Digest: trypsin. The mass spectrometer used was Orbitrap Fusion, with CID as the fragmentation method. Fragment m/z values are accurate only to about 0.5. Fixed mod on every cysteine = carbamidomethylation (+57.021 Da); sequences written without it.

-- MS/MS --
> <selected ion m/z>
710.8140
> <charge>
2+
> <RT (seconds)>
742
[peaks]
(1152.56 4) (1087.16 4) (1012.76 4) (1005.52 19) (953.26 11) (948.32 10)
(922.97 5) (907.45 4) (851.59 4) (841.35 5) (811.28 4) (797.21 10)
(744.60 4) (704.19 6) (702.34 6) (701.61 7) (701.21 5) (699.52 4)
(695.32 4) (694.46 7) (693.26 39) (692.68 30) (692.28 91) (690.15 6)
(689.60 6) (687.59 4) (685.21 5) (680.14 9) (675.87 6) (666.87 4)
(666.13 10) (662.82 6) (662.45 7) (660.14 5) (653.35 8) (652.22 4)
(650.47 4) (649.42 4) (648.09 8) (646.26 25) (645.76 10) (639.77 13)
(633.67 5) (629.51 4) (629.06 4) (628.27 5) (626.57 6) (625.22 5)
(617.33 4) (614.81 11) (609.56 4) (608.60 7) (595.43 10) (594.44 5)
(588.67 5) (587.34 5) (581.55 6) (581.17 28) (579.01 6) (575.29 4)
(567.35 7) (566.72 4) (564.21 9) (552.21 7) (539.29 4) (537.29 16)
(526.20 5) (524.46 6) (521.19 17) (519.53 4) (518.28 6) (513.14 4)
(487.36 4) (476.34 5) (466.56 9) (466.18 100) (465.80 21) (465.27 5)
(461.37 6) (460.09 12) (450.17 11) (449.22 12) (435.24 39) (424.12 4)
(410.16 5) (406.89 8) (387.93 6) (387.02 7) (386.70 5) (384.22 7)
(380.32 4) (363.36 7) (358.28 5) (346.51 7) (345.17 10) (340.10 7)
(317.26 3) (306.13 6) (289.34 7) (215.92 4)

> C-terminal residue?
It is arginine (R).

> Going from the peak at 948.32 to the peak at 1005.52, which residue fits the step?
A residue mass of 57.02, that of glycine (G), matches the observed gap of 57.20.

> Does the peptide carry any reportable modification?
No modification to report.

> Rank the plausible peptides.
AAEGSGPSDQASTSR
Estimated confidence: 0.99
Other possibilities: none in contention

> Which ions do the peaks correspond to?
465.80 y9-18(2+); 1005.52 y10; 521.19 y5; 639.77 y13(2+); 953.26 b11-18; 345.17 y3-18; 948.32 y9; 552.21 b7-18